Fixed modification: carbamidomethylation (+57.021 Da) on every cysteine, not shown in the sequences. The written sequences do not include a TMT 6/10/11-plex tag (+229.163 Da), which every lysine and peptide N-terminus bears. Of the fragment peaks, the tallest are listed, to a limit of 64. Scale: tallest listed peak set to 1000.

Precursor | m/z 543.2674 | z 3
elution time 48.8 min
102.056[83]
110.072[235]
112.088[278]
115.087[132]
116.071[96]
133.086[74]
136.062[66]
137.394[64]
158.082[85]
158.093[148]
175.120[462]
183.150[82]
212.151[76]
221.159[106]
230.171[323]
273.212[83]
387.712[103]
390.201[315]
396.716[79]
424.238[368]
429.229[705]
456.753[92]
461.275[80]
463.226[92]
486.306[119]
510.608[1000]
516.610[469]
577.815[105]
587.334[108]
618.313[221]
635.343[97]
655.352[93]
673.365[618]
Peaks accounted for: y1 175.120, y4 463.226, y6 673.365, b1 390.201, b3 618.313, b4^2 387.712, y1-NH3 158.093, y6-H2O 655.352, y8-H3PO4^2 456.753, b5-H3PO4^2 429.229, b8-H3PO4^2 577.815, a2 461.275, precursor-H3PO4^3 510.608, Imm-E 102.056, Imm-R-NH3 112.088, cleaved tag 230.171
Leading candidate: CVERT(+79.97)PLSNSR, near certain
Modifications: phosphorylation on T5 | Molecular formula: C60[13C]4H112N20[15N]O24PS | Matched intensity: 67% | Bonds covered: 6 of 10 | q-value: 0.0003 | Taxon: Mus musculus | Neutral mass: 1626.780 Da | Order taken from the database: V2-E3, P6-L7, S8-S10

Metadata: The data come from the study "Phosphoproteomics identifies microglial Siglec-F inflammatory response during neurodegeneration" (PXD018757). The biological material was derived from Mus musculus. Experimental condition: method: TMT labelled, phosphopeptide enrichment, LC-MS/MS. Digest: trypsin. For these spectra the fragmentation method was HCD.